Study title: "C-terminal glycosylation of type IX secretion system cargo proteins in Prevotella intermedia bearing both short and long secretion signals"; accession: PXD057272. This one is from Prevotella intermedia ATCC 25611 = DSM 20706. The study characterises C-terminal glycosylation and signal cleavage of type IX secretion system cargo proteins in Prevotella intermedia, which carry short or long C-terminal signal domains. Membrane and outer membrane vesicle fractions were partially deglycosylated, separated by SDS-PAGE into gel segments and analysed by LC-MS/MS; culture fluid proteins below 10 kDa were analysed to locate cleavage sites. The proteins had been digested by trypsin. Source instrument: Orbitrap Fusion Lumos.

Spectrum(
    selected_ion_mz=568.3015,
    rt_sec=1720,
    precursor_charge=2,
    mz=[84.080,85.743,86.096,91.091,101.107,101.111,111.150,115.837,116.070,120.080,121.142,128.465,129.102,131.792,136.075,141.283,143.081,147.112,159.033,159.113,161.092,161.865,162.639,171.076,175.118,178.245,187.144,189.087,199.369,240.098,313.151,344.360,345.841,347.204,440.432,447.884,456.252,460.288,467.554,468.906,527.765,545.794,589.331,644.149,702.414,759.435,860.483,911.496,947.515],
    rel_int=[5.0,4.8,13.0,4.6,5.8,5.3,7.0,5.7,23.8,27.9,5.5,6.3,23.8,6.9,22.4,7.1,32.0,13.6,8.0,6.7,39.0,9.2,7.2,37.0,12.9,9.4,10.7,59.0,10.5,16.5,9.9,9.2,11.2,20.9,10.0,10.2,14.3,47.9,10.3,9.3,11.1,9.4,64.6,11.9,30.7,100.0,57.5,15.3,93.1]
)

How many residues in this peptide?
A total of 11 residues.

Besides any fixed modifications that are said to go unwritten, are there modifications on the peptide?
The answer is no.

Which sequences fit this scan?
  STSTGLELTAR - 99%

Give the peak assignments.
y1 at 175.12; y3 at 347.20; y4 at 460.29; y5 at 589.33; y6 at 702.41; y7 at 759.44; y8 at 860.48; y9 at 947.52; b2 at 189.09; b2-H2O at 171.08; a2 at 161.09; imm(L/I) at 86.10

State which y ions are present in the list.
y1, y3, y4, y5, y6, y7, y8 and y9.